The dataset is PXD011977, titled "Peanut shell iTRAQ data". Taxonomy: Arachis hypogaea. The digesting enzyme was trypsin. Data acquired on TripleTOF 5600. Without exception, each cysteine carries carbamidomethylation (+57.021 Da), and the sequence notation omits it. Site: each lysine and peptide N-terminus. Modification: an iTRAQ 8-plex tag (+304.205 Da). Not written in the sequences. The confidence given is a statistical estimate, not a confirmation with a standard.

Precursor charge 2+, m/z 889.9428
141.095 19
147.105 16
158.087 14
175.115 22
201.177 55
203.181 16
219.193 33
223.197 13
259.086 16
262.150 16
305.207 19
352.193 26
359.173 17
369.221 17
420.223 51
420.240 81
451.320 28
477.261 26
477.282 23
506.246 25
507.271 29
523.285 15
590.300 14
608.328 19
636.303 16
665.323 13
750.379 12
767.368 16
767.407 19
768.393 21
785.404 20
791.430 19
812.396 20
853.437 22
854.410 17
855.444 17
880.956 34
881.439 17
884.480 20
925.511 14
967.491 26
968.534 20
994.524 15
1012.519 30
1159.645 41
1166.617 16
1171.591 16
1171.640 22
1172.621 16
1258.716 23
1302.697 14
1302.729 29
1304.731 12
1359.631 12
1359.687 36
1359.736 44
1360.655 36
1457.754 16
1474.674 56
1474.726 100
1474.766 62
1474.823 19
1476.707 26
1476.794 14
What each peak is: 262.150 -> y2 +SR; 854.410 -> y7; 967.491 -> y8 +L; 1171.591 -> y10 +GF; 1359.687 -> y12 +ST; 420.240 -> b1 +D; 507.271 -> b2 +S; 608.328 -> b3 +T; 812.396 -> b5 +GF; 925.511 -> b6 +L; 1012.519 -> b7 +S; 590.300 -> b3-H2O; 994.524 -> b7-H2O; 880.956 -> precursor-H2O²⁺; 881.439 -> precursor-NH3²⁺; 359.173 -> int(PFN)
Leading candidate: DSTGFLSPFNFSR (strong, 95%)
Modified residues: only the fixed ones
Calculated mass: 1777.8942 Da
Matched intensity: 25%
Bonds covered: 7 of 12
Protein match: mannitol dehydrogenase (Ahy_Scaffold1g107482, A0A444WW01)
Protein positions: 21-33
Precursor neutral mass: 1777.871 Da
Residues whose order the peaks leave open: G4-F5, P8-F11, S12-R13